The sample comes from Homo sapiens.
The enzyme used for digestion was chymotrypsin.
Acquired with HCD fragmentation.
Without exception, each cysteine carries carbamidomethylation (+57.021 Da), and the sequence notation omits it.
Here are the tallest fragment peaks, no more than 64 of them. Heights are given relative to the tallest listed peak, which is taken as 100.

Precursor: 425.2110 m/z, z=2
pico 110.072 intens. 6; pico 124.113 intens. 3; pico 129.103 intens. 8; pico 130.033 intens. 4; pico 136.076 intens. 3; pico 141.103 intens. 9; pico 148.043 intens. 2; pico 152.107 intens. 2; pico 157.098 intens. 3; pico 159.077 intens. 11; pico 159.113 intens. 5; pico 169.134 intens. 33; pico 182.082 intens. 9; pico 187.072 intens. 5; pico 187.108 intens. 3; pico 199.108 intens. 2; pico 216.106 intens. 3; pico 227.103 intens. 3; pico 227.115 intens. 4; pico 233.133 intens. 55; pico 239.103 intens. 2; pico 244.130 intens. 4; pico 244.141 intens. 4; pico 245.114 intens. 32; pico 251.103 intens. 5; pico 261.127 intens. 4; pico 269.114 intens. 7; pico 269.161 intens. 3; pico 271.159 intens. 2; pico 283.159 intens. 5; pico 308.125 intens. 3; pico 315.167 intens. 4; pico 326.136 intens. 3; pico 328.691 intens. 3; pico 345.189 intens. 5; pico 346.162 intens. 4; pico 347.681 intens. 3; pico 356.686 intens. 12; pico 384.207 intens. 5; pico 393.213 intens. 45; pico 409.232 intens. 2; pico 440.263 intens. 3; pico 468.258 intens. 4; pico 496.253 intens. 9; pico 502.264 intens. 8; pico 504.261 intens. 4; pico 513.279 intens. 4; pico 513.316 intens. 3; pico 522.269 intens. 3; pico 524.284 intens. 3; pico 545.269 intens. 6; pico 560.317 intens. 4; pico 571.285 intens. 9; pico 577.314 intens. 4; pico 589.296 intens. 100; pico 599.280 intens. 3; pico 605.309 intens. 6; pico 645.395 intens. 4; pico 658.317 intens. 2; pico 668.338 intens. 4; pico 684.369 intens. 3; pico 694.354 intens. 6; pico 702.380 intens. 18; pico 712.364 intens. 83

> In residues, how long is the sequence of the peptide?
7 residues.

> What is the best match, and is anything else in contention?
M(ox)ISRTPE, 99%

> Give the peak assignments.
227.103 is y2-H2O, 233.133 is a2, 245.114 is y2, 261.127 is b2, 345.189 is int. SRT, 346.162 is y3, 393.213 is prec-CH4SO^2+, 440.263 is b4-CH4SO, 502.264 is y4, 504.261 is b4, 571.285 is y5-H2O, 577.314 is a5, 589.296 is y5, 605.309 is b5, 684.369 is y6-H2O, 702.380 is y6

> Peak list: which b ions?
b2, b4 and b5.

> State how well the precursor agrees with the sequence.
The calculated m/z equals 425.2104; accordingly, the error equals +1.5 ppm.

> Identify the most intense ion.
The signal at m/z 589.296 is annotated y5: the last 5 residues (SRTPE), charge 1+.